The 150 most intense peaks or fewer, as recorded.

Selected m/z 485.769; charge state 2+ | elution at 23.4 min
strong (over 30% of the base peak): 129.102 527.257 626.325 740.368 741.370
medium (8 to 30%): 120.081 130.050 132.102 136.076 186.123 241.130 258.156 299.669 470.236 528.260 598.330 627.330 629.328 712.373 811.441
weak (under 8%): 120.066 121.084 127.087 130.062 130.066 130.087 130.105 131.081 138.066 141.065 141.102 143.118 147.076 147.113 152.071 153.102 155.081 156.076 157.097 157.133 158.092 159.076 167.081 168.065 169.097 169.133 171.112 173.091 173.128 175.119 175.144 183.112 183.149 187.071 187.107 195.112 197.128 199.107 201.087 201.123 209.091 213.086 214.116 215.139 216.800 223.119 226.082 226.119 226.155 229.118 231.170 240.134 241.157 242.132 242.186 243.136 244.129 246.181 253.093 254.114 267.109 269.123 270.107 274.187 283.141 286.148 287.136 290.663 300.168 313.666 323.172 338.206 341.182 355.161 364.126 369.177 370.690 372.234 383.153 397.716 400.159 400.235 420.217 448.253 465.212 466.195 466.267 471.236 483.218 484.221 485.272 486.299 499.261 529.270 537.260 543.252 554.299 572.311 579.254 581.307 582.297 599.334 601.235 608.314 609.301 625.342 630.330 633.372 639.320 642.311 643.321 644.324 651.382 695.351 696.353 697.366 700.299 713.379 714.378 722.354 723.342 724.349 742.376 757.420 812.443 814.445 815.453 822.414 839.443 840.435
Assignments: b7+ at 740.368 | b5+ at 527.257 | b7+ 13C at 741.370 | internal-GV-CO at 129.102 | b6+ at 626.325 | b4+ at 470.236 | a7+ at 712.373 | a8+ at 811.441 | b2-NH3+ at 241.130 | a6+ at 598.330 | y1+ at 132.102 | internal-VN-CO at 186.123 | b2+ at 258.156 | b5+ 13C at 528.260 | b6+ 13C at 627.330 | internal-PDGVN at 483.218 | a8+ 13C at 812.443 | a7+ 13C at 713.379 | y2+ at 231.170 | internal-PD at 213.086 | b7+ 13C2 at 742.376 | b4+ 13C at 471.236 | a6+ 13C at 599.334 | y7-NH3+ at 696.353 | b7-NH3+ at 723.342 | internal-VN at 214.116 | internal-PDGV at 369.177 | internal-PDG at 270.107 | b8+ at 839.443 | b7++ at 370.690 | b6++ at 313.666 | b6-NH3+ at 609.301 | b6-H2O+ at 608.314 | b7-H2O+ at 722.354 | b7-NH3+ 13C at 724.349 | b8-NH3+ at 822.414 | a7+ 13C2 at 714.378 | internal-PDGVN 13C at 484.221 | b2-NH3+ 13C at 242.132 | a5+ at 499.261 | internal-GV at 157.097
Top hit: TRPDGVNVL
Probability: 0.75
Other candidates: TRPDGVNVI (confidence 0.25)
The sequence fits with Ile and with Leu.

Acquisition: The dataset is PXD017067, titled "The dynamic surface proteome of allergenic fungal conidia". Experimental condition: organism: Alternaria alternata; material: resting conidia. The proteins were cleaved with trypsin. These spectra were measured on Q Exactive.